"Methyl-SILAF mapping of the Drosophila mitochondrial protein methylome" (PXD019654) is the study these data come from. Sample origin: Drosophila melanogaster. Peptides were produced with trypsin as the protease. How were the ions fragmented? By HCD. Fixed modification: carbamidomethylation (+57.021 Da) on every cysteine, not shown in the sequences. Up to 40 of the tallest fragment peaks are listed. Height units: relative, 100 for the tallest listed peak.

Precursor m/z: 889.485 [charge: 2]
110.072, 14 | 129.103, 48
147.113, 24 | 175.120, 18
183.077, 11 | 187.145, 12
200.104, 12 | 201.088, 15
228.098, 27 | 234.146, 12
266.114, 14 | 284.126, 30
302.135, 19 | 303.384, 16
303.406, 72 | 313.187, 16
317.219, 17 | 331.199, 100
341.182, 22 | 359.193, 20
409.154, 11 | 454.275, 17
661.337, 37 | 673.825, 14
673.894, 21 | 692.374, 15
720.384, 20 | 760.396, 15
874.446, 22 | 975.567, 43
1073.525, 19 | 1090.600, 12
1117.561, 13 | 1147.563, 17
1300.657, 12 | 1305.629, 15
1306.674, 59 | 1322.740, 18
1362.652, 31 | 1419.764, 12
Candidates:
1) GTSLISELEKHEHGIK (prob. 90%)
Explained intensity: 31%
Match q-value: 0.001
Order not fixed by the main ion series: G1-L4, S6-E7, L8-K10, H11-E12, G14-I15
Labelled peaks: 1306.67 (y11) | 129.10 (y1-H2O) | 228.10 (b3-H2O) | 147.11 (y1) | 341.18 (b4-H2O) | 359.19 (b4) | 720.38 (y6) | 454.28 (y4) | 317.22 (y3) | 110.07 (immonium H) | 1419.76 (y12) | 1090.60 (y9)
Probably mixed in: EATLGGTCLNVGCIPSK (2+, m/z 888.94): 201.09 (b2) | 234.15 (y2) | 302.14 (b3) | 331.20 (y3) | 661.34 (y6) | 874.45 (y8) | 1147.56 (y10) | 1305.63 (y12) | 1362.65 (y13)